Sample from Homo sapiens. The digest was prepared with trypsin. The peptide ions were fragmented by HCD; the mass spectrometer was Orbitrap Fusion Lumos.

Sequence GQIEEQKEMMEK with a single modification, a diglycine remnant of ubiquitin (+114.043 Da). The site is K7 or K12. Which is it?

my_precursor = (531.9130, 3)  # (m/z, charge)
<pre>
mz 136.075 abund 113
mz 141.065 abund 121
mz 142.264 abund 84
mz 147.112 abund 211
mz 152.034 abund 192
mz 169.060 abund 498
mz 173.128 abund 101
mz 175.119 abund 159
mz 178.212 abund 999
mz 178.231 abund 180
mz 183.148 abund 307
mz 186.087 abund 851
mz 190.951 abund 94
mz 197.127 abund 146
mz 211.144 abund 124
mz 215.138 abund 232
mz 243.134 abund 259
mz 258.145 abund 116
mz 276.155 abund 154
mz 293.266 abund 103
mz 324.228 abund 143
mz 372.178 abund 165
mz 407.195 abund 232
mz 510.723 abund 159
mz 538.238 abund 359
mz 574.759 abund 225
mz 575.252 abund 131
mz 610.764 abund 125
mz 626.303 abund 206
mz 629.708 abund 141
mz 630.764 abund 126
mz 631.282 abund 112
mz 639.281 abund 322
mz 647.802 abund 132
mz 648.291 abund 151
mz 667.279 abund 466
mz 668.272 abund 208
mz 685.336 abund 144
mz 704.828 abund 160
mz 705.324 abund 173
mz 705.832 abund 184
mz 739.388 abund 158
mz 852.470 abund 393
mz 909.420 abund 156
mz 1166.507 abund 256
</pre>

K7 carries the modification: GQIEEQK(+114.04)EMMEK. The ion evidence from y1+ at 147.112, y3+ at 407.195 and y4+ at 538.238 matches a modified K7 and not a modification on K12.

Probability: 99%
Annotation:
y1+: 147.112
y2+: 276.155
y3+: 407.195
y4+: 538.238
y5+: 667.279
y6+: 909.420
y8+: 1166.507
y9++: 648.291
y10++: 704.828
b2+: 186.087
y2-H2O+: 258.145
y7-NH3++: 510.723
y8-H2O++: 574.759
y8-NH3++: 575.252
y9-H2O++: 639.281
b2-NH3+: 169.060
internal IE-CO: 215.138
internal IE: 243.134
internal IEE: 372.178
internal QK(+114.04)EM: 631.282
y10++ iso1: 705.324
y10++ iso2: 705.832